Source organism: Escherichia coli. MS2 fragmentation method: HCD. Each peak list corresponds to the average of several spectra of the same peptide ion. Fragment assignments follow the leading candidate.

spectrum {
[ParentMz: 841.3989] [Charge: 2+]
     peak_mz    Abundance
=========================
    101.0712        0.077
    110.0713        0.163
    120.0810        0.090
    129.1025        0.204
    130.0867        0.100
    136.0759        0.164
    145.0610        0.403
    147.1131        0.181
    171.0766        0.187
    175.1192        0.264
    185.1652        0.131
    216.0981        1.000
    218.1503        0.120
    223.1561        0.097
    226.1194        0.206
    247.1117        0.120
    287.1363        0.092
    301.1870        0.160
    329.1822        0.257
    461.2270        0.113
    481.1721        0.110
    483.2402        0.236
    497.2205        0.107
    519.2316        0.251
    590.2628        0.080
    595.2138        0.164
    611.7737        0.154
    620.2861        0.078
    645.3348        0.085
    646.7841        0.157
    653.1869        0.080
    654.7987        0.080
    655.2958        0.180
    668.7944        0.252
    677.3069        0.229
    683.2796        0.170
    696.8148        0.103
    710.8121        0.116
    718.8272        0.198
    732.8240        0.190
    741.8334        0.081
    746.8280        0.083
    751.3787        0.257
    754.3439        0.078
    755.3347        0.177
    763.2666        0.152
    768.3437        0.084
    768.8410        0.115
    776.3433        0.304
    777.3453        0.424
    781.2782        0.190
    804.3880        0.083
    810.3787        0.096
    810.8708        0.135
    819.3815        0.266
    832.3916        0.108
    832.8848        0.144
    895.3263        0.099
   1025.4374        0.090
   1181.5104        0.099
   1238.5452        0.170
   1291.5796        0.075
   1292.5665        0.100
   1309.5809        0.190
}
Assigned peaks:
147.1131: y1 +K
218.1503: y2 +A
645.3348: y6
1025.4374: y9 +LND(k)
677.3069: y13++
145.0610: b2 +SG
216.0981: b3 +A
329.1822: b4 +L
129.1025: y1-H2O
130.0867: y1-NH3
895.3263: y8-NH3
668.7944: y13-NH3++
301.1870: a4
832.3916: prec-H2O++
832.8848: prec-NH3++
101.0712: Q immonium
Match: SGALAGTVLNDANNQAK plus a potassium ion in place of a proton (+37.956 Da), site not determined - probable
From protein: D-galactose/methyl-galactoside binding periplasmic protein MglB (mglB, P0AEE5)
Protein positions: 270-286